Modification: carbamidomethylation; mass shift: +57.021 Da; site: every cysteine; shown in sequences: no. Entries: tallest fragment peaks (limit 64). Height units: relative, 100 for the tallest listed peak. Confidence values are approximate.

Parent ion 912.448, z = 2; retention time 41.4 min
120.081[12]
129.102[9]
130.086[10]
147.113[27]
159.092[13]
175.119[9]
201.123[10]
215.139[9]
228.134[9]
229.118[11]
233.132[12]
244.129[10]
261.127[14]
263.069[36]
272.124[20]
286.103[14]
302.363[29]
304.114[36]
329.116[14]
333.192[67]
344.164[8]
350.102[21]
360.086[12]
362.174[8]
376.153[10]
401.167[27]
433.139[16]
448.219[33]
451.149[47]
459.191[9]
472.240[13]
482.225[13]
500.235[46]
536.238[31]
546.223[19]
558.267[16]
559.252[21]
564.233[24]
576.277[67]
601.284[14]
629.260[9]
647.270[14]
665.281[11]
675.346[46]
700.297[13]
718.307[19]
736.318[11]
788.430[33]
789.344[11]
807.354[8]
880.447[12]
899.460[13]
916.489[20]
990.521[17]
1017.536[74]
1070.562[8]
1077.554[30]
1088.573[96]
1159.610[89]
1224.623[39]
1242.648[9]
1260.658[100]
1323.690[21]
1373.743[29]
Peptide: TSDM[Oxidation]LTAATQLVQDWK
ID confidence: 99%
Molecular formula: C78H126N20O28S
Intensity explained: 77%
Backbone bonds with an ion: 13 of 15
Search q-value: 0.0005
Neutral mass: 1822.881 Da
Residues whose order the peaks leave open: T1-D3
Peak identities:
120.081[12] = unknown
129.102[9] = y1-H2O
130.086[10] = y1-NH3
147.113[27] = y1
159.092[13] = imm(W)
175.119[9] = unknown
201.123[10] = unknown
215.139[9] = int LT
228.134[9] = int VQ
229.118[11] = unknown
233.132[12] = int M[Oxidation]L-CO
244.129[10] = int TAA
261.127[14] = int M[Oxidation]L
263.069[36] = int DM[Oxidation]
272.124[20] = unknown
286.103[14] = b3-H2O
302.363[29] = unknown
304.114[36] = b3
329.116[14] = unknown
333.192[67] = y2
344.164[8] = int M[Oxidation]LT-H2O
350.102[21] = int SDM[Oxidation]
360.086[12] = unknown
362.174[8] = int M[Oxidation]LT
376.153[10] = int DM[Oxidation]L
401.167[27] = unknown
433.139[16] = b4-H2O
448.219[33] = y3
451.149[47] = b4
459.191[9] = unknown
472.240[13] = unknown
482.225[13] = unknown
500.235[46] = unknown
536.238[31] = a5
546.223[19] = b5-H2O
558.267[16] = y4-H2O
559.252[21] = y4-NH3
564.233[24] = b5
576.277[67] = y4
601.284[14] = b6-CH4SO
629.260[9] = unknown
647.270[14] = b6-H2O
665.281[11] = b6
675.346[46] = y5
700.297[13] = unknown
718.307[19] = b7-H2O
736.318[11] = b7
788.430[33] = y6
789.344[11] = b8-H2O
807.354[8] = b8
880.447[12] = prec-CH4SO^2+
899.460[13] = y7-NH3
916.489[20] = y7
990.521[17] = unknown
1017.536[74] = y8
1070.562[8] = y9-H2O
1077.554[30] = unknown
1088.573[96] = y9
1159.610[89] = y10
1224.623[39] = unknown
1242.648[9] = y11-H2O
1260.658[100] = y11
1323.690[21] = unknown
1373.743[29] = y12
Likely interfering peptide: DGVEVVFSSTDSQLLAR (2+, m/z 911.96): y1 175.12 | b3 272.12 | b4 401.17 | b5 500.24 | y9 990.52 | y10 1077.55 | y11 1224.62 | y12 1323.69

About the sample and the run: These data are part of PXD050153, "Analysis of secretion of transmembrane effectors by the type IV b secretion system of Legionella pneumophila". In terms of species, the sample is from Legionella pneumophila. Enzyme: trypsin. The spectra come from Q Exactive, and fragmentation was by HCD.